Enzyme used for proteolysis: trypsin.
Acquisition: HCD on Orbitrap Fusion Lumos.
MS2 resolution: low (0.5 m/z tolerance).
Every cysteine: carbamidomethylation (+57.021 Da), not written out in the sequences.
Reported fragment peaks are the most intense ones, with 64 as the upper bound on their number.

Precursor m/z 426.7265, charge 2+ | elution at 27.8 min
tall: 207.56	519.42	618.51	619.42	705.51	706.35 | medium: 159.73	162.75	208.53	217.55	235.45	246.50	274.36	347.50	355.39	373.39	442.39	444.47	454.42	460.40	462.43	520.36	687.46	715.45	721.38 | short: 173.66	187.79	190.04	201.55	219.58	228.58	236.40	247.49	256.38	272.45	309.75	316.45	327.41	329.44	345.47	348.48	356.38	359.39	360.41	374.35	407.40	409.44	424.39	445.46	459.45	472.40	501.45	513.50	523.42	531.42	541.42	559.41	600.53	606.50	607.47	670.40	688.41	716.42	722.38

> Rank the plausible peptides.
FSVGDTVK (0.99)

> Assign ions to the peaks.
b2 = 235.45, y2 = 246.50, b3-H2O = 316.45, y3-H2O = 329.44, y3 = 347.50, b4-H2O = 373.39, b4-H2O iso1 = 374.35, y4-H2O = 444.47, y4 = 462.43, y5-H2O = 501.45, y5 = 519.42, y5 iso1 = 520.36, y6-H2O = 600.53, y6 = 618.51, y6 iso1 = 619.42, y7-H2O = 687.46, y7 = 705.51, y7 iso1 = 706.35

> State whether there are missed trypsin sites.
Missed cleavages: none.